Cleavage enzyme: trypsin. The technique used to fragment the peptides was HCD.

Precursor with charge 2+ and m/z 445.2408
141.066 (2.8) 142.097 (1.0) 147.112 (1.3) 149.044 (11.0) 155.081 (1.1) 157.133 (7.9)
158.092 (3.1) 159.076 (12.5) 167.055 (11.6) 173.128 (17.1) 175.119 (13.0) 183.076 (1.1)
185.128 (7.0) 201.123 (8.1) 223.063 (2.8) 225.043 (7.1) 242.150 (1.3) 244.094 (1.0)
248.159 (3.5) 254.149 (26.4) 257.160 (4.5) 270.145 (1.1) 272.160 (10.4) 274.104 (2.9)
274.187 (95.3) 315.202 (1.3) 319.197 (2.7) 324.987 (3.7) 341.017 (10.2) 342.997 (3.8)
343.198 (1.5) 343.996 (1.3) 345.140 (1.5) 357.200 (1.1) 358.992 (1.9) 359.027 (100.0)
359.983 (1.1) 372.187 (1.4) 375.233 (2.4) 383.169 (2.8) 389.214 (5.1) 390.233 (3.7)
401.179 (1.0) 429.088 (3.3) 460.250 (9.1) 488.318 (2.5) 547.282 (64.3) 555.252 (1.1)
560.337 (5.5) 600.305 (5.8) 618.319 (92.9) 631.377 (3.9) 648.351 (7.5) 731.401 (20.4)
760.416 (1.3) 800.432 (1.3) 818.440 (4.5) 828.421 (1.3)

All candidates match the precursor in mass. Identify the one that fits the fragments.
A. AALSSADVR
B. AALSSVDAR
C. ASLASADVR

The answer is C, ASLASADVR. Matched b and y ion counts: 7 for A, 5 for B and 11 for C.

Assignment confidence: 99%
Fragment assignments:
175.119 → y1
274.187 → y2
389.214 → y3
460.250 → y4
547.282 → y5
618.319 → y6
731.401 → y7
818.440 → y8
159.076 → b2
272.160 → b3
343.198 → b4
158.092 → y1-NH3
257.160 → y2-NH3
372.187 → y3-NH3
600.305 → y6-H2O
357.200 → y7-H2O++
800.432 → y8-H2O
141.066 → b2-H2O
254.149 → b3-H2O
315.202 → a4
157.133 → int(LA-CO)
173.128 → int(SL-CO)
185.128 → int(LA)
201.123 → int(SL)
274.104 → int(SAD)
345.140 → int(ASAD)